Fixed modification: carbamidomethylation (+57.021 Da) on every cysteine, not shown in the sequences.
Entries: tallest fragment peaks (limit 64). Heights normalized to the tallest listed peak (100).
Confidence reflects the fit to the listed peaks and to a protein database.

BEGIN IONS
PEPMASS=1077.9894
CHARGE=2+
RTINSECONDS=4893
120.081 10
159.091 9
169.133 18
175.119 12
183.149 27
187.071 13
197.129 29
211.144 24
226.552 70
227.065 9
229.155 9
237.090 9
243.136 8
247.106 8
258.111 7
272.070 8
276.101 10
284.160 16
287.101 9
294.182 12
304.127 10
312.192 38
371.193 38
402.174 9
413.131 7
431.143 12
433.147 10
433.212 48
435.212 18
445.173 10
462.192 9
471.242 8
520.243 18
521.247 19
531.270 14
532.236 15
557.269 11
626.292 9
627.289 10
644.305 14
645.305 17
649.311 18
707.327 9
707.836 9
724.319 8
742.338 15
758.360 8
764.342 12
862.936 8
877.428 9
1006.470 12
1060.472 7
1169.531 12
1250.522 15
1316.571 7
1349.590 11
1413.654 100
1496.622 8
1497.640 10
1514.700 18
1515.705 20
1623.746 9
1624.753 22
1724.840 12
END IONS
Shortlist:
  EDGEPLTPFYEIDTSGGEAK: probable
Chemical formula: C94H139N21O37 | Precursor error: +0.1 ppm | Matched intensity: 31% | Bonds covered: 8 of 19 | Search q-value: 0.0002 | Protein's organism: Fervidobacterium pennivorans | Neutral mass: 2153.964 Da | Residues whose order the peaks leave open: E1-E4, P5-L6, P8-F9, T14-K20
Assigned peaks: 649.311 (y7), 764.342 (y8 +D), 877.428 (y9 +I), 1006.470 (y10 +E), 1169.531 (y11 +Y), 1413.654 (y13 +PF), 707.327 (y13^2+), 1514.700 (y14 +T), 1724.840 (y16 +PL), 431.143 (b4), 227.065 (b2-H2O), 413.131 (b4-H2O), 724.319 (b7-H2O), 294.182 (internal-PLT-H2O), 312.192 (internal-PLT), 120.081 (imm(F)), 1515.705 (y14 isotope)

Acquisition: Biological source: Fervidobacterium pennivorans DSM 9078. Sample details: strain: DSM 9078; genome: CP003260. Peptides were generated by digestion with trypsin. Note that the instrument was Orbitrap Exploris 480.